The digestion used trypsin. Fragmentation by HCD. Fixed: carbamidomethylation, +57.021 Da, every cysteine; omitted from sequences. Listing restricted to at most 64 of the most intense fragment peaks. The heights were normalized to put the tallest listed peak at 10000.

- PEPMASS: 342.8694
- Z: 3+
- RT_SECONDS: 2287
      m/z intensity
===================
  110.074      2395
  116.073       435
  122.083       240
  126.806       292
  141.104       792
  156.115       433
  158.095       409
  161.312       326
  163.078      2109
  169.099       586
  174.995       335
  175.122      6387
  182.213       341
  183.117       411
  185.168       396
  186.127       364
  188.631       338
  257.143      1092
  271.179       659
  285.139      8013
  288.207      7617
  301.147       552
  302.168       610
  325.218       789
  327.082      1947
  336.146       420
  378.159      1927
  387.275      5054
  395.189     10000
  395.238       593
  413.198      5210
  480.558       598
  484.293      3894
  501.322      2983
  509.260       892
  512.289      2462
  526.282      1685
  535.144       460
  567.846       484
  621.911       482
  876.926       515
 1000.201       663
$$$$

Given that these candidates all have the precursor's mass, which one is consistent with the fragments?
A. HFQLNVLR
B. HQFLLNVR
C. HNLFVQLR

Answer: A
b and y ions matched: 7 for A, 4 for B and 2 for C.

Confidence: 0.99
Annotated peaks: 110.07 is immonium H, 158.10 is y1-NH3, 175.12 is y1, 257.14 is a2, 271.18 is y2-NH3, 285.14 is b2, 288.21 is y2, 387.28 is y3, 395.19 is b3-H2O, 413.20 is b3, 484.29 is y4-NH3, 501.32 is y4, 509.26 is b4-NH3, 526.28 is b4